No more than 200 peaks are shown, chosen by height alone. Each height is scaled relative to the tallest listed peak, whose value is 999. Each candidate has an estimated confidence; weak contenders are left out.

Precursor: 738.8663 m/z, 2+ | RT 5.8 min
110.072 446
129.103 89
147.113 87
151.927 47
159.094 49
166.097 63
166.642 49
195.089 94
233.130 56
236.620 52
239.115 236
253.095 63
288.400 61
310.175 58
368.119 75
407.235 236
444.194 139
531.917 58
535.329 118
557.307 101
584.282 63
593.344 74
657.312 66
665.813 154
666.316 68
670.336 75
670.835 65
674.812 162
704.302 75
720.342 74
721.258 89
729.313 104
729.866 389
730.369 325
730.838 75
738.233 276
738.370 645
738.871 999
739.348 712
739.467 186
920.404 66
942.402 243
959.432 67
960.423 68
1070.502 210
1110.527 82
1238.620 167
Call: HTLQTHSDKPYK and a sodium ion in place of a proton (+21.982 Da), position not fixed by the fragments
Chance of being right: 90%
From protein: B-cell lymphoma 6 protein (BCL6, P41182)
Position in protein: 536-547
Taxon: Homo sapiens
Explained peaks:
H immonium: 110.072
y1-H2O: 129.103
y1: 147.113
b2: 239.115
y2: 310.175
y3: 407.235
y4: 535.329
b10²⁺: 584.282
b11²⁺: 665.813
b11²⁺+i: 666.316
y11²⁺: 670.336
y11²⁺+i: 670.835
precursor-H2O²⁺: 729.866
precursor-H2O²⁺+i: 730.369
precursor²⁺: 738.871
b8: 942.402
b9: 1070.502
y10: 1238.620

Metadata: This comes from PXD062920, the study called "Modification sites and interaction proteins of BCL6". Origin (species): Homo sapiens. Recorded for this sample: material: BCL6 immunocomplex gel band; extract: BCL6 immunoprecipitation, in-gel trypsin digest; treatment: bait: BCL6. Proteins were subjected to digestion with trypsin. Precursors were fragmented using HCD; instrument: Orbitrap Fusion Lumos.